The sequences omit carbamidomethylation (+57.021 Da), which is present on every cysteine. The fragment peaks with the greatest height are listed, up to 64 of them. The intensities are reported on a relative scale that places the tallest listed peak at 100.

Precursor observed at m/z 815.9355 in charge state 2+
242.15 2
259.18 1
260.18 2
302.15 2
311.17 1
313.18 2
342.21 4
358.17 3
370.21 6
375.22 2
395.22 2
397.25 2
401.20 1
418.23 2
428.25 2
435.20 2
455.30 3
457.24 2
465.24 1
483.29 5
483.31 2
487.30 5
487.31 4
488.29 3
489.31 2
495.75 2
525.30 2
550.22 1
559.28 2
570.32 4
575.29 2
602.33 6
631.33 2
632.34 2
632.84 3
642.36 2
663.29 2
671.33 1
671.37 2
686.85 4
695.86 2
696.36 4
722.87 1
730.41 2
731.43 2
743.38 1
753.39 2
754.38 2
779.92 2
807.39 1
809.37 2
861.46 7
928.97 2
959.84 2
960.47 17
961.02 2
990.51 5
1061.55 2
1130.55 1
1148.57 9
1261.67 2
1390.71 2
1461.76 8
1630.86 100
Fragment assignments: y4+ (487.30), y5+ +D (602.33), y6+ +K (730.41), y7+ +M (861.46), y8+ +E (990.51), y8++ (495.75), y9+ +A (1061.55), y10+ +S (1148.57), y11+ +I (1261.67), y11++ (631.33), b3+ +GLA (242.15), b4+ +Q (370.21), b5+ +I (483.29), b6+ +S (570.32), y10-H2O+ (1130.55), y12-NH3++ (686.85), a5+ (455.30), prec+ (1630.86), int(ISAE) (401.20), int(KDLA) (428.25)
Candidates:
1. GLAQISAEMKDLAQR [almost certain]
Mods: none
Chemical formula: C68H119N21O23S
Calculated mass: 1629.8508 Da
Mass error: +3.4 ppm
Share of listed intensity explained: 61%
Protein: Acetyltransferase component of pyruvate dehydrogenase complex (CCNA_01803, A0A0H3C893)
Position in protein: 316-330
Residues whose order the peaks leave open: G1-A3, L12-R15

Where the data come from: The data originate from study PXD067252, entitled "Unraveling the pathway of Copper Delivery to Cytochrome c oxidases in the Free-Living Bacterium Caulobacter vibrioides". Origin (species): Caulobacter vibrioides NA1000. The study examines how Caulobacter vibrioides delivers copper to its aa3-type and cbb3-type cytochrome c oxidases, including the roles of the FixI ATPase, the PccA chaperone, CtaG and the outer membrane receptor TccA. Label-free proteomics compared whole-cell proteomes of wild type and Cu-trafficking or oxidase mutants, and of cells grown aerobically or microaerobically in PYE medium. Sample conditions: strain: NA1000; material: whole cells. Peptides were produced with trypsin as the protease. Acquired on timsTOF Pro.